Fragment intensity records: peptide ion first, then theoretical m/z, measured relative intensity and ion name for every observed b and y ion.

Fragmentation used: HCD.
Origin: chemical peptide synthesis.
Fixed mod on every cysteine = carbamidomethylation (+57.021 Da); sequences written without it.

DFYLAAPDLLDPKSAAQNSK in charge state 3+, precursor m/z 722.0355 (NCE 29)
m/z = 147.113 relInt = 3 ion = y1
m/z = 234.145 relInt = 6 ion = y2
m/z = 263.103 relInt = 58 ion = b2
m/z = 348.188 relInt = 14 ion = y3
m/z = 426.166 relInt = 55 ion = b3
m/z = 465.754 relInt = 11 ion = y9^2
m/z = 476.246 relInt = 2 ion = y4
m/z = 523.267 relInt = 2 ion = y10^2
m/z = 539.250 relInt = 10 ion = b4
m/z = 547.283 relInt = 5 ion = y5
m/z = 579.809 relInt = 1 ion = y11^2
m/z = 610.287 relInt = 7 ion = b5
m/z = 618.321 relInt = 3 ion = y6
m/z = 636.351 relInt = 11 ion = y12^2
m/z = 681.324 relInt = 3 ion = b6
m/z = 693.865 relInt = 6 ion = y13^2
m/z = 705.353 relInt = 8 ion = y7
m/z = 742.391 relInt = 100 ion = y14^2
m/z = 777.910 relInt = 61 ion = y15^2
m/z = 813.428 relInt = 86 ion = y16^2
m/z = 833.448 relInt = 2 ion = y8
m/z = 869.970 relInt = 35 ion = y17^2
m/z = 930.500 relInt = 72 ion = y9
m/z = 951.502 relInt = 10 ion = y18^2
m/z = 1009.497 relInt = 1 ion = b19^2
m/z = 1045.527 relInt = 15 ion = y10
m/z = 1158.611 relInt = 9 ion = y11
m/z = 1271.695 relInt = 2 ion = y12
m/z = 1386.722 relInt = 2 ion = y13
m/z = 1483.775 relInt = 6 ion = y14

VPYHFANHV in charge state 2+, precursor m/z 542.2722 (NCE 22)
m/z = 197.128 relInt = 8 ion = b2
m/z = 255.145 relInt = 5 ion = y2
m/z = 360.192 relInt = 4 ion = b3
m/z = 362.680 relInt = 5 ion = y6^2
m/z = 440.225 relInt = 3 ion = y4
m/z = 444.212 relInt = 18 ion = y7^2
m/z = 483.733 relInt = 39 ion = b8^2
m/z = 492.738 relInt = 100 ion = y8^2
m/z = 497.251 relInt = 9 ion = b4
m/z = 587.294 relInt = 8 ion = y5
m/z = 644.319 relInt = 3 ion = b5
m/z = 724.353 relInt = 8 ion = y6
m/z = 829.399 relInt = 7 ion = b7
m/z = 887.416 relInt = 14 ion = y7
m/z = 966.458 relInt = 2 ion = b8
m/z = 984.469 relInt = 5 ion = y8

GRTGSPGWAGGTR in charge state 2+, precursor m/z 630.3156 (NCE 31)
m/z = 175.119 relInt = 59 ion = y1
m/z = 214.130 relInt = 29 ion = b2
m/z = 315.178 relInt = 8 ion = b3
m/z = 372.199 relInt = 8 ion = b4
m/z = 390.210 relInt = 14 ion = y4
m/z = 401.204 relInt = 15 ion = y8^2
m/z = 435.714 relInt = 10 ion = b9^2
m/z = 459.231 relInt = 22 ion = b5
m/z = 461.247 relInt = 17 ion = y5
m/z = 613.305 relInt = 55 ion = b7
m/z = 647.326 relInt = 8 ion = y6
m/z = 704.347 relInt = 14 ion = y7
m/z = 799.385 relInt = 25 ion = b8
m/z = 801.400 relInt = 100 ion = y8
m/z = 870.422 relInt = 30 ion = b9
m/z = 888.432 relInt = 18 ion = y9
m/z = 927.443 relInt = 10 ion = b10
m/z = 945.454 relInt = 38 ion = y10
m/z = 984.465 relInt = 15 ion = b11
m/z = 1046.501 relInt = 57 ion = y11
m/z = 1085.512 relInt = 18 ion = b12

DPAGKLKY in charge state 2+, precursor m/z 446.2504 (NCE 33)
m/z = 182.081 relInt = 37 ion = y1
m/z = 213.087 relInt = 34 ion = b2
m/z = 284.124 relInt = 16 ion = b3
m/z = 304.692 relInt = 1 ion = y5^2
m/z = 310.176 relInt = 31 ion = y2
m/z = 340.211 relInt = 6 ion = y6^2
m/z = 341.146 relInt = 7 ion = b4
m/z = 355.713 relInt = 2 ion = b7^2
m/z = 388.737 relInt = 100 ion = y7^2
m/z = 423.260 relInt = 14 ion = y3
m/z = 469.241 relInt = 7 ion = b5
m/z = 551.355 relInt = 5 ion = y4
m/z = 582.325 relInt = 9 ion = b6
m/z = 608.377 relInt = 40 ion = y5
m/z = 679.414 relInt = 56 ion = y6
m/z = 710.420 relInt = 3 ion = b7
m/z = 776.466 relInt = 6 ion = y7

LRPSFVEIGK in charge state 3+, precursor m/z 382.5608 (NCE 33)
m/z = 147.113 relInt = 22 ion = y1
m/z = 159.113 relInt = 1 ion = y3^2
m/z = 204.134 relInt = 100 ion = y2
m/z = 227.642 relInt = 1 ion = b4^2
m/z = 270.192 relInt = 23 ion = b2
m/z = 273.168 relInt = 2 ion = y5^2
m/z = 301.176 relInt = 3 ion = b5^2
m/z = 317.218 relInt = 42 ion = y3
m/z = 350.711 relInt = 1 ion = b6^2
m/z = 367.245 relInt = 1 ion = b3
m/z = 415.232 relInt = 1 ion = b7^2
m/z = 438.745 relInt = 1 ion = y8^2
m/z = 446.261 relInt = 37 ion = y4
m/z = 454.277 relInt = 45 ion = b4
m/z = 516.795 relInt = 1 ion = y9^2
m/z = 545.329 relInt = 16 ion = y5
m/z = 601.346 relInt = 79 ion = b5
m/z = 692.398 relInt = 1 ion = y6
m/z = 700.414 relInt = 8 ion = b6
m/z = 779.430 relInt = 1 ion = y7
m/z = 829.457 relInt = 4 ion = b7

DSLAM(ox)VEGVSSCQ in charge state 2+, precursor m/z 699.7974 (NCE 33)
m/z = 147.076 relInt = 100 ion = y1
m/z = 203.066 relInt = 4 ion = b2
m/z = 307.107 relInt = 38 ion = y2
m/z = 316.150 relInt = 7 ion = b3
m/z = 387.187 relInt = 11 ion = b4
m/z = 394.139 relInt = 6 ion = y3
m/z = 481.171 relInt = 9 ion = y4
m/z = 534.223 relInt = 11 ion = b5
m/z = 633.291 relInt = 7 ion = b6
m/z = 637.261 relInt = 4 ion = y6
m/z = 762.334 relInt = 4 ion = b7
m/z = 766.304 relInt = 2 ion = y7
m/z = 819.355 relInt = 6 ion = b8
m/z = 918.424 relInt = 3 ion = b9

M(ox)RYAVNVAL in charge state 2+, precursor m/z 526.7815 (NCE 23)
m/z = 132.102 relInt = 10 ion = y1
m/z = 203.139 relInt = 34 ion = y2
m/z = 302.207 relInt = 3 ion = y3
m/z = 319.160 relInt = 1 ion = b5^2
m/z = 376.181 relInt = 44 ion = b6^2
m/z = 416.250 relInt = 2 ion = y4
m/z = 425.716 relInt = 100 ion = b7^2
m/z = 461.234 relInt = 31 ion = b8^2
m/z = 538.244 relInt = 2 ion = b4
m/z = 637.313 relInt = 12 ion = b5
m/z = 751.356 relInt = 74 ion = b6
m/z = 850.424 relInt = 60 ion = b7
m/z = 921.461 relInt = 17 ion = b8

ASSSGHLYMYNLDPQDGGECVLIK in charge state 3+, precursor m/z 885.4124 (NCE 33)
m/z = 147.113 relInt = 54 ion = y1
m/z = 159.076 relInt = 15 ion = b2
m/z = 187.144 relInt = 9 ion = y3^2
m/z = 260.197 relInt = 37 ion = y2
m/z = 373.281 relInt = 17 ion = y3
m/z = 527.221 relInt = 36 ion = b6
m/z = 559.779 relInt = 6 ion = y10^2
m/z = 608.306 relInt = 100 ion = y11^2
m/z = 632.380 relInt = 19 ion = y5
m/z = 640.305 relInt = 57 ion = b7
m/z = 665.819 relInt = 8 ion = y12^2
m/z = 722.361 relInt = 12 ion = y13^2
m/z = 761.423 relInt = 21 ion = y6
m/z = 803.368 relInt = 56 ion = b8
m/z = 875.466 relInt = 39 ion = y8
m/z = 934.409 relInt = 53 ion = b9
m/z = 990.492 relInt = 55 ion = y9
m/z = 1097.472 relInt = 31 ion = b10
m/z = 1118.551 relInt = 10 ion = y10
m/z = 1211.515 relInt = 30 ion = b11
m/z = 1215.604 relInt = 79 ion = y11
m/z = 1324.599 relInt = 11 ion = b12
m/z = 1330.631 relInt = 11 ion = y12
m/z = 1439.626 relInt = 29 ion = b13